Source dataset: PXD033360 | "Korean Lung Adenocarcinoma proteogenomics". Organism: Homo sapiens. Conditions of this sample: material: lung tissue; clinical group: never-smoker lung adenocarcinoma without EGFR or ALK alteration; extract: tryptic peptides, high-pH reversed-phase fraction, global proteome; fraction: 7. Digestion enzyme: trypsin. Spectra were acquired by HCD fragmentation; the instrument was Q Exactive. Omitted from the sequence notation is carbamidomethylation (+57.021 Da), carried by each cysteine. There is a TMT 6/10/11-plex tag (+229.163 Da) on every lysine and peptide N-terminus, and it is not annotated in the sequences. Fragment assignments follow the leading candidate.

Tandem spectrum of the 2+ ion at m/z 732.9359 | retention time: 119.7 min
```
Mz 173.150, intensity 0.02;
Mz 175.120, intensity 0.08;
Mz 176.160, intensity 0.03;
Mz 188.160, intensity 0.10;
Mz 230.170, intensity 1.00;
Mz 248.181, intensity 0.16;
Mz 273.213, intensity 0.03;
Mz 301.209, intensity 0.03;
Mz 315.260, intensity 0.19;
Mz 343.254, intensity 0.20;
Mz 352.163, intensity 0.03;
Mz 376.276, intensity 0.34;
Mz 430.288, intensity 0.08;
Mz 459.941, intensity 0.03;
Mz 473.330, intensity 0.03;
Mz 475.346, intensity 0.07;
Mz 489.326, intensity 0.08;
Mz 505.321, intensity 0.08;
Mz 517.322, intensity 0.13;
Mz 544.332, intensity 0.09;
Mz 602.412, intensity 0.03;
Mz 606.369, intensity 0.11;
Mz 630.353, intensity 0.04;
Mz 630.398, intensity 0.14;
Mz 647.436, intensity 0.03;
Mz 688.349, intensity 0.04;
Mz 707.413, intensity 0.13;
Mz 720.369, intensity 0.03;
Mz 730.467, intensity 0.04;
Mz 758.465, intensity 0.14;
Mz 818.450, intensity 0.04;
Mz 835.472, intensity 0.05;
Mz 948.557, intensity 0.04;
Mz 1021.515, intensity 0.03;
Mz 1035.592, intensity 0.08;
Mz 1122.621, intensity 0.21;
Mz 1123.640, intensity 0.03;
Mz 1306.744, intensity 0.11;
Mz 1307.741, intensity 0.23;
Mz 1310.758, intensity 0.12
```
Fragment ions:
mz,ion
230.170,intact tag
315.260,a1
343.254,b1
376.276,y1
430.288,b2
489.326,a3
505.321,y2
517.322,b3
602.412,a4
606.369,y3
630.398,b4
707.413,y4
730.467,a5
758.465,b5
818.450,y5-NH3
835.472,y5
948.557,y6
1035.592,y7
1122.621,y8
Leading candidate: ISSLQTTEK
Probability correct: 99%
PTMs: only the fixed ones
Formula: C58[13C]8H115N13[15N]2O21
Precursor error: -1.9 ppm
Explained intensity: 70%
Backbone bonds with an ion: 8 of 8
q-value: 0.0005
Protein: Integrin alpha-V (ITGAV, P06756)
Location: 865-873
Taxon: Homo sapiens
Precursor neutral mass: 1463.857 Da